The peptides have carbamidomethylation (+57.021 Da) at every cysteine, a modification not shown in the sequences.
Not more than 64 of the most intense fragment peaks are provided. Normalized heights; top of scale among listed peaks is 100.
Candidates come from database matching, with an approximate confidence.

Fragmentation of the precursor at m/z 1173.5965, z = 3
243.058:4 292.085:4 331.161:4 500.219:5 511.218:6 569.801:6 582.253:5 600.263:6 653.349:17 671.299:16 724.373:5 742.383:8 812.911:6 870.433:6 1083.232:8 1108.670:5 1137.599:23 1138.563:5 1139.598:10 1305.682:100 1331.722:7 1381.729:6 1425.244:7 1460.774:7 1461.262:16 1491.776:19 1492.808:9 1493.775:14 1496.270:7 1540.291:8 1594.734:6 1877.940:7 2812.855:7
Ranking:
1. GDTPASAASTGAAQIISAAGDTLSVPAPAVQHEDTIK [0.60]
Explained peaks: 742.38 y6; 870.43 y7; 1137.60 y10; 1305.68 y12; 653.35 y12^2; 1491.78 y14; 1877.94 y18; 600.26 b7; 671.30 b8; 724.37 y6-H2O; 511.22 b6-H2O; 582.25 b7-H2O; 331.16 AAST internal

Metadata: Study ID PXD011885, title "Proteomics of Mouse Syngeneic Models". In terms of species, the sample is from Mus musculus. Conditions of this sample: strain: LLCsr; tumor type: lung cancer; extract: membrane-enriched fraction. Proteins were proteolysed with trypsin. For these measurements the instrument was Q Exactive and fragmentation was done by HCD.